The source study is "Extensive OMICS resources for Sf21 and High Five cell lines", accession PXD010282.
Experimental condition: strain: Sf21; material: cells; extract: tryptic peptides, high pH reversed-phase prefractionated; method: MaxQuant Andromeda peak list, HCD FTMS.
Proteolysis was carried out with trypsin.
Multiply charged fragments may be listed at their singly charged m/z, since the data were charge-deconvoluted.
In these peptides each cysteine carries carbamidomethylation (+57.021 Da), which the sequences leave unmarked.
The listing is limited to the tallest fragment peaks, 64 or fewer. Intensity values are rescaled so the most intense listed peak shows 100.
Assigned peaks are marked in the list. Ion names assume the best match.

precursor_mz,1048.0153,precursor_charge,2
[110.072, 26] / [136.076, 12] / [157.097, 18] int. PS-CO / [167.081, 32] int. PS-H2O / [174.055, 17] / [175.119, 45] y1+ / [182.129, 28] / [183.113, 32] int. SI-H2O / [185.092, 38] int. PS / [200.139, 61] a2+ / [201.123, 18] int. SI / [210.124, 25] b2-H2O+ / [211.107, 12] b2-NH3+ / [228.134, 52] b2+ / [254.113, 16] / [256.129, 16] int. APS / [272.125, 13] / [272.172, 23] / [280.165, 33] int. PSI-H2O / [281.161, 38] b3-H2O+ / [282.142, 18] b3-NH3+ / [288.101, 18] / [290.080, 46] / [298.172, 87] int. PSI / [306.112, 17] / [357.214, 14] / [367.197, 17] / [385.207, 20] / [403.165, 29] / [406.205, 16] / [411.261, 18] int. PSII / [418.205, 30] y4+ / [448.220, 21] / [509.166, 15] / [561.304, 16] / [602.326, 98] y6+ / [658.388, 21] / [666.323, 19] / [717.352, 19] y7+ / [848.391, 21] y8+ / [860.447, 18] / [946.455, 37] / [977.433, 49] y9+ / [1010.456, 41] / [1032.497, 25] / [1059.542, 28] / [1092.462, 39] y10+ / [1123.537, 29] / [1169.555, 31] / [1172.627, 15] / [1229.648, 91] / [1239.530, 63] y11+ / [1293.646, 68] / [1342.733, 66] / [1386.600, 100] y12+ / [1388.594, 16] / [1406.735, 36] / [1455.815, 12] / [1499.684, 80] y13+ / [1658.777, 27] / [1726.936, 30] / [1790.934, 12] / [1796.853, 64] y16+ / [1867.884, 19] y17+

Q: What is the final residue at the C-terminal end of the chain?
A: Arginine, written R.

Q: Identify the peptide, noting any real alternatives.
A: {"QVAPSIIFFDEMDAIGGER": 0.99}